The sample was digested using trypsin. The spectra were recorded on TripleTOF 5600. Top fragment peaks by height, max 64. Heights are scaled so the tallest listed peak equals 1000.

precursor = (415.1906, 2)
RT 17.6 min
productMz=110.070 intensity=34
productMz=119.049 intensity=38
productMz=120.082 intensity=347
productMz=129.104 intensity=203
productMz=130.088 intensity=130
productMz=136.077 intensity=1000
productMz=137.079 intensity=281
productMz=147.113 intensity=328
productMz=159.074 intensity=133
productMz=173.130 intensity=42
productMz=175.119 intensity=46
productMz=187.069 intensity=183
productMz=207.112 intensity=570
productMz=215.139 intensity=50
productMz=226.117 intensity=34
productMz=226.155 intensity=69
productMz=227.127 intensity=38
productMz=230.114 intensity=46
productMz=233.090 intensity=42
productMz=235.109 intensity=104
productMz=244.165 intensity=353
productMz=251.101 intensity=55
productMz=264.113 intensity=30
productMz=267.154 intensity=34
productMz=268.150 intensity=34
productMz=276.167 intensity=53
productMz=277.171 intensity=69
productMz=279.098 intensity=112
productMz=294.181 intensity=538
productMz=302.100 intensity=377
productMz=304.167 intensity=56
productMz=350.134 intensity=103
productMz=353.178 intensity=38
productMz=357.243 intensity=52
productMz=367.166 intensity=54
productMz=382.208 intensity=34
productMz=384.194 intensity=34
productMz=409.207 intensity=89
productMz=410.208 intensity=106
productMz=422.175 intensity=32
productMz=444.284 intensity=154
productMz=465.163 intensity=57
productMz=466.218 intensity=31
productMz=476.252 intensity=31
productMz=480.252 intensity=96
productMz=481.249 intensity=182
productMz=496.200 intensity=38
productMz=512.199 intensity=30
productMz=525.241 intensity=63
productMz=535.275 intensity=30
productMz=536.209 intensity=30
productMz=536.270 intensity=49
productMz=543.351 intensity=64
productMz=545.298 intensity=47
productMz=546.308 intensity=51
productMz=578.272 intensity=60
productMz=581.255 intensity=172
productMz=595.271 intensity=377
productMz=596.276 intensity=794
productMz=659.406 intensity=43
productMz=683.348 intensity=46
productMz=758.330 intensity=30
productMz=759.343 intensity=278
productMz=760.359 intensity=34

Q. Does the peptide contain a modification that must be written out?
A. No.

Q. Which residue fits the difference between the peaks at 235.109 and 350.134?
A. For a gap of 115.025, the match is aspartate (D), with residue mass 115.027.

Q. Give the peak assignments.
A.
- immonium Y, 136.077
- a2+, 207.112
- y2+, 294.181
- int. DAD, 302.100
- y5+, 595.271
- immonium F, 120.082
- y1+, 147.113
- immonium Y iso1, 137.079
- y1-H2O+, 129.104
- int. DA, 187.069
- y1-NH3+, 130.088
- int. YD, 279.098
- b2+, 235.109
- b3+, 350.134
- y3+, 409.207
- int. YDAD, 465.163
- int. YD-CO, 251.101
- y6+, 758.330

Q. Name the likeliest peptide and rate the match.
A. AYDADFK
Assignment confidence: 99%

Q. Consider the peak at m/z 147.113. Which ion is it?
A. The peak at m/z 147.113 is y1+: the last residue (K), charge 1+.

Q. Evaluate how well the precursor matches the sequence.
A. Against the calculated m/z of 415.1900, the error is +1.5 ppm.

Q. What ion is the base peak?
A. m/z 136.077 is identified as immonium Y, representing the immonium ion of tyrosine.

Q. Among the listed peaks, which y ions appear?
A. y1, y2, y3, y5 and y6.